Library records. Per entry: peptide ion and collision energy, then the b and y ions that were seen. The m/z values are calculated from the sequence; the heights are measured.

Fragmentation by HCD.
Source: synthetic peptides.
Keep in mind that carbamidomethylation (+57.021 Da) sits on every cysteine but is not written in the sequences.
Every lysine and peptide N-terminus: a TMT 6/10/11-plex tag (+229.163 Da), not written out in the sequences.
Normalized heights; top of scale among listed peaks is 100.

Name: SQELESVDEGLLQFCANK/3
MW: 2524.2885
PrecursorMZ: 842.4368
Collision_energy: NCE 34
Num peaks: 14
376.276 52 y1
490.319 55 y2
561.356 73 y3
574.303 35 b3
687.387 18 b4
721.386 92 y4
816.430 78 b5
868.455 100 y5
903.462 45 b6
996.513 61 y6
1002.531 47 b7
1109.598 18 y7
1117.557 19 b8
1416.706 16 b11

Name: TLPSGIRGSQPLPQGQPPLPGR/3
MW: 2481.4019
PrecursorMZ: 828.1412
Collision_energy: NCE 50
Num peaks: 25
175.119 59 y1
232.140 5 y2
270.169 6 y5 2+
329.193 50 y3
331.218 100 b1
442.277 5 y4
444.302 63 b2
477.800 4 b7 2+
539.330 15 y5
549.827 4 b9 2+
613.856 18 b10 2+
628.387 14 b4
636.383 37 y6
662.383 4 b11 2+
685.408 37 b5
718.925 5 b12 2+
764.441 2 y7
798.492 11 b6
821.463 9 y8
831.480 2 b14 2+
949.521 5 y9
1046.574 16 y10
1098.647 3 b9
1256.711 7 y12
1528.823 2 y15

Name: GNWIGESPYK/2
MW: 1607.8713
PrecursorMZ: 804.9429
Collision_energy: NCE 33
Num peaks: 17
287.192 27 b1
376.276 74 y1
401.235 66 b2
539.339 8 y2
587.314 97 b3
636.392 100 y3
700.398 68 b4
723.424 73 y4
757.419 21 b5
852.466 14 y5
886.462 55 b6
909.488 89 y6
973.494 36 b7
1022.572 27 y7
1208.651 8 y8
1233.610 8 b9
1322.694 4 y9

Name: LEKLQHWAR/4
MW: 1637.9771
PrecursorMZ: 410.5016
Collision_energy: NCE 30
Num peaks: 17
175.119 23 y1
216.621 1 y3 2+
246.156 29 y2
285.151 22 y4 2+
343.254 12 b1
403.257 5 b6 3+
415.281 91 b3 2+
432.235 81 y3
465.283 3 b7 3+
471.823 73 b4 2+
535.852 100 b5 2+
569.294 42 y4
584.351 1 y7 2+
604.382 13 b6 2+
648.872 2 y8 2+
697.353 7 y5
1070.697 2 b5

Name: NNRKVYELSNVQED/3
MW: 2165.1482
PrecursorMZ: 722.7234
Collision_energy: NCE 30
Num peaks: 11
134.045 13 y1
263.087 13 y2
391.146 13 y3
617.377 3 b6 2+
681.898 13 b7 2+
738.440 8 b8 2+
781.956 17 b9 2+
838.978 100 b10 2+
888.512 73 b11 2+
952.541 62 b12 2+
1017.063 3 b13 2+

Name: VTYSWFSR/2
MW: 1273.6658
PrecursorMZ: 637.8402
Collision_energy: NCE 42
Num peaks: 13
175.119 92 y1
262.151 19 y2
329.239 58 b1
409.219 12 y3
430.286 48 b2
593.350 46 b3
595.299 11 y4
680.382 100 b4
682.331 15 y5
845.394 13 y6
866.461 19 b5
946.442 31 y7
1013.529 3 b6

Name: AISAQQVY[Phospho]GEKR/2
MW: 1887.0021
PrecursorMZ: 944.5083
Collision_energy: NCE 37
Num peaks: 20
175.119 30 y1
301.207 100 b1
414.291 65 b2
501.323 37 b3
532.377 40 y2
572.361 24 b4
700.419 25 b5
718.441 11 y4
737.866 4 y10 2+
794.408 3 y11 2+
828.478 21 b6
857.453 9 b11 2+
961.471 7 y5
1060.539 7 y6
1170.576 6 b8
1356.640 3 b10
1387.693 4 y9
1474.725 8 y10
1587.809 3 y11
1713.898 6 b11

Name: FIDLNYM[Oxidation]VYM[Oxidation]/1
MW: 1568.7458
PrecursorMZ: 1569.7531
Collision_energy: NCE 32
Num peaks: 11
166.053 2 y1
329.117 4 y2
377.239 20 b1
490.323 20 b2
605.350 100 b3
718.434 44 b4
832.477 90 b5
995.540 83 b6
1142.575 40 b7
1241.644 23 b8
1404.707 9 b9

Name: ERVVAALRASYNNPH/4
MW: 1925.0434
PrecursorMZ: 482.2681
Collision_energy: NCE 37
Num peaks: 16
156.077 44 y1
253.130 17 y2
258.161 9 b2 2+
307.695 1 b3 2+
359.213 2 b1
375.575 5 b8 3+
392.748 2 b5 2+
428.266 15 b6 2+
484.808 4 b7 2+
520.633 61 b12 3+
558.648 100 b13 3+
590.999 2 b14 3+
607.307 2 y11 2+
723.425 3 b11 2+
780.446 15 b12 2+
837.468 3 b13 2+

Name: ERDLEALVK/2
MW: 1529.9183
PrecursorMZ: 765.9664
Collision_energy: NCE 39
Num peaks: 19
359.213 12 b1
376.276 100 y1
436.737 5 b5 2+
472.256 2 b6 2+
475.344 29 y2
515.314 20 b2
528.798 6 b7 2+
586.864 24 y8 2+
588.428 13 y3
630.341 30 b3
659.465 25 y4
743.425 6 b4
788.508 9 y5
872.468 25 b5
901.592 16 y6
943.505 8 b6
1016.619 11 y7
1056.589 14 b7
1155.657 14 b8

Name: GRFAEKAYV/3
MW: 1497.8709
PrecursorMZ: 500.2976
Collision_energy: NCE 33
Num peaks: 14
118.086 43 y1
222.150 82 b2 2+
281.150 100 y2
295.684 21 b3 2+
331.203 21 b4 2+
395.724 79 b5 2+
574.353 29 b6 2+
609.872 25 b7 2+
691.403 32 b8 2+
709.445 57 y4
790.441 18 b5
838.487 18 y5
909.524 25 y6
1056.593 18 y7

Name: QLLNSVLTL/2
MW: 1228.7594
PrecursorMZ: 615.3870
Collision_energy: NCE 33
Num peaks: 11
132.102 8 y1
233.150 80 y2
346.234 7 y3
358.229 8 b1
471.313 19 b2
584.397 36 b3
698.440 28 b4
785.472 83 b5
884.540 100 b6
997.624 41 b7
1098.672 2 b8

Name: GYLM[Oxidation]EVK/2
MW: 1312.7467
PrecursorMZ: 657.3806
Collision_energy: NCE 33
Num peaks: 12
287.192 45 b1
376.276 100 y1
450.255 75 b2
475.344 67 y2
563.339 65 b3
604.387 46 y3
710.374 9 b4
751.422 17 y4
839.417 20 b5
864.506 15 y5
938.485 17 b6
1027.570 4 y6

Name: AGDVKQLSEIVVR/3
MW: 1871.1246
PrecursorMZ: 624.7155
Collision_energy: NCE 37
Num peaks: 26
175.119 52 y1
274.187 4 y2
301.207 8 b1
358.229 3 b2
373.256 4 y3
465.295 19 b5 2+
473.256 53 b3
486.340 20 y4
529.324 28 b6 2+
572.324 5 b4
585.866 15 b7 2+
615.382 6 y5
629.382 15 b8 2+
650.911 8 y9 2+
693.903 100 b9 2+
700.445 67 y10 2+
702.414 12 y6
750.445 55 b10 2+
757.959 3 y11 2+
786.470 20 y12 2+
799.980 38 b11 2+
815.499 10 y7
849.514 29 b12 2+
943.557 10 y8
1300.815 1 y9
1386.799 1 b9